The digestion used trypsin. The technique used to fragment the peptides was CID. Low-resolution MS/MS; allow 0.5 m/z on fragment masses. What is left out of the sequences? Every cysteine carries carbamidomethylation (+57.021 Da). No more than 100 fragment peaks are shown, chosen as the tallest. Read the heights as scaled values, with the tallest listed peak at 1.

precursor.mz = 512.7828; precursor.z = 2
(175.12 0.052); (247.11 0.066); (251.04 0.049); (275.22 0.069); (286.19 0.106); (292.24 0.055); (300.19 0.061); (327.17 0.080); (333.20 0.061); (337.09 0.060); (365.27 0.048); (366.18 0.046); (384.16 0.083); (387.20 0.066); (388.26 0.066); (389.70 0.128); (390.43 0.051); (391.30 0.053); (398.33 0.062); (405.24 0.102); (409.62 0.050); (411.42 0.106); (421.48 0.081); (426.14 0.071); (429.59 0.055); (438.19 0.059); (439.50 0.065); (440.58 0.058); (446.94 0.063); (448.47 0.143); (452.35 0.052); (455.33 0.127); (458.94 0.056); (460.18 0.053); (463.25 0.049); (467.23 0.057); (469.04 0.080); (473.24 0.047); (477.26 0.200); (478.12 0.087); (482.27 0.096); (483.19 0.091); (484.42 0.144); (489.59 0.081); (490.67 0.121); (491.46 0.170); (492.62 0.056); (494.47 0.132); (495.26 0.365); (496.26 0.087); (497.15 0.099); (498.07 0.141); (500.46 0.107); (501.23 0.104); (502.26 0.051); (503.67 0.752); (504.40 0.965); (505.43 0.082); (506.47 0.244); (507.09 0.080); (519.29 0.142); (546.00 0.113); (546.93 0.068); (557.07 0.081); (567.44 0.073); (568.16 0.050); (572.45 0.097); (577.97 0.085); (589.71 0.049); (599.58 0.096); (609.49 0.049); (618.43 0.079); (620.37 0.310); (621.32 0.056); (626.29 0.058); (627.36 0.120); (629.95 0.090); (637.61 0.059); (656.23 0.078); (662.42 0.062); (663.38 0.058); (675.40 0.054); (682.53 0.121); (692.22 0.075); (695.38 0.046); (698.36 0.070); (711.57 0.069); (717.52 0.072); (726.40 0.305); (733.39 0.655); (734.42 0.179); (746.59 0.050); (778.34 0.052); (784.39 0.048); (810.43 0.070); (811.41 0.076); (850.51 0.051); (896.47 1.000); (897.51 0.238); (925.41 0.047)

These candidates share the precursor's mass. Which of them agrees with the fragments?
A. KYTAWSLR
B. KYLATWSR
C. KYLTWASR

Select C (KYLTWASR).

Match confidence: secure, 99%
Peak annotations: y1 = 175.12, b2-NH3 = 275.22, b2 = 292.24, y3 = 333.20, b3-H2O = 387.20, b3-NH3 = 388.26, b3 = 405.24, parent-H2O(2+) = 503.67, y4 = 519.29, y5 = 620.37, y5+i = 621.32, b5-NH3 = 675.40, y6 = 733.39, y6+i = 734.42, b7 = 850.51, y7 = 896.47, y7+i = 897.51